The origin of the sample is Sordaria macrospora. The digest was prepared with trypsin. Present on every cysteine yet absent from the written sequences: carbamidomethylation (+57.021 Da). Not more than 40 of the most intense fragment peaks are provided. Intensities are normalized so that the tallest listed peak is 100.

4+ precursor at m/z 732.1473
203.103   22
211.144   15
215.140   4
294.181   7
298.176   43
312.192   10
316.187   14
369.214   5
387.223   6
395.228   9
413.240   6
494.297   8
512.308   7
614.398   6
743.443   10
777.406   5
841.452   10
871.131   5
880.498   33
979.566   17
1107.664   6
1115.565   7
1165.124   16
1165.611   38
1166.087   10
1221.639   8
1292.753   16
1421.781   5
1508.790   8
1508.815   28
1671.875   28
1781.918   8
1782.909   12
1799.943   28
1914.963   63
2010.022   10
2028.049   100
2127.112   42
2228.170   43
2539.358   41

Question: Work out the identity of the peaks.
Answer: {"614.398": "y5", "743.443": "y6", "880.498": "y7", "979.566": "y8", "1107.664": "y9", "1292.753": "y11", "1421.781": "y12", "1508.815": "y13", "1671.875": "y14", "1799.943": "y15", "1914.963": "y16", "2028.049": "y17", "2127.112": "y18", "2228.170": "y19", "1165.124": "y20++", "1221.639": "y21++", "2539.358": "y22", "203.103": "b2", "316.187": "b3", "387.223": "b4", "1781.918": "y15-H2O", "1782.909": "y15-NH3", "2010.022": "y17-H2O", "298.176": "b3-H2O", "369.214": "b4-H2O", "211.144": "PL internal", "215.140": "TL internal", "294.181": "PLT-H2O internal", "312.192": "PLT internal", "413.240": "PLTT internal", "512.308": "PLTTV internal"}

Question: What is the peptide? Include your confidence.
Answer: TTLAPLTTVIDQYSEGQKVHELNVIR, probability 99%

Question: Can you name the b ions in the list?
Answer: b2, b3 and b4.

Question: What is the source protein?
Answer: Biotin carboxylase (SMACR_09567, A0A8S8ZG96), residues 896 to 921.